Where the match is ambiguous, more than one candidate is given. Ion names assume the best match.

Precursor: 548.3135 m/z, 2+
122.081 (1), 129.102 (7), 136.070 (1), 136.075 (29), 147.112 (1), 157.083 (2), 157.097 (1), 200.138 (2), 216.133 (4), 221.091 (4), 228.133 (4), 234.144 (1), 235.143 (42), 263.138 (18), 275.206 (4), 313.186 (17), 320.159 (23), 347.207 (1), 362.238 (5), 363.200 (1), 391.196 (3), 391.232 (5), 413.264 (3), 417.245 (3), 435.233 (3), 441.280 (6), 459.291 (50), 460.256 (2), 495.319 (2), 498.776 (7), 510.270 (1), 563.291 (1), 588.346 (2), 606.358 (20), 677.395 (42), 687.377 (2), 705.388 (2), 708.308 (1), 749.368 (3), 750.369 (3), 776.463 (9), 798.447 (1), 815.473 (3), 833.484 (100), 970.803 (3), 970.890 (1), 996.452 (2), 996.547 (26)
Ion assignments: 147.112 [y1 +K] | 275.206 [y2 +K] | 362.238 [y3 +S] | 459.291 [y4 +P] | 606.358 [y5 +F] | 677.395 [y6 +A] | 776.463 [y7 +V] | 833.484 [y8 +G] | 417.245 [y8++] | 996.547 [y9 +Y] | 498.776 [y9++] | 263.138 [b2 +VY] | 320.159 [b3 +G] | 129.102 [y1-H2O] | 441.280 [y4-H2O] | 588.346 [y5-H2O] | 815.473 [y8-H2O] | 235.143 [a2] | 157.097 [internal GV] | 216.133 [internal SK] | 221.091 [internal YG] | 228.133 [internal GVA] | 313.186 [internal PSK] | 391.196 [internal YGVA] | 460.256 [internal FPSK] | 136.075 [Imm-Y]
Best candidate: VYGVAFPSKK
Match confidence: near certain, 99%
Molecular formula: C53H82N12O13 | Theoretical neutral mass: 1094.6124 Da | Source protein: threonine--tRNA ligase (SS50377_10888, V6LW53) | Protein's organism: Spironucleus salmonicida | Measured neutral mass: 1094.612 Da

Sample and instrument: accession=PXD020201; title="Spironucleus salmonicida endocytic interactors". Organism: Spironucleus salmonicida. Experimental condition: extract: native anti-HA co-immunoprecipitation eluate. The protease here was trypsin. The mass spectrometer was Orbitrap Fusion Lumos.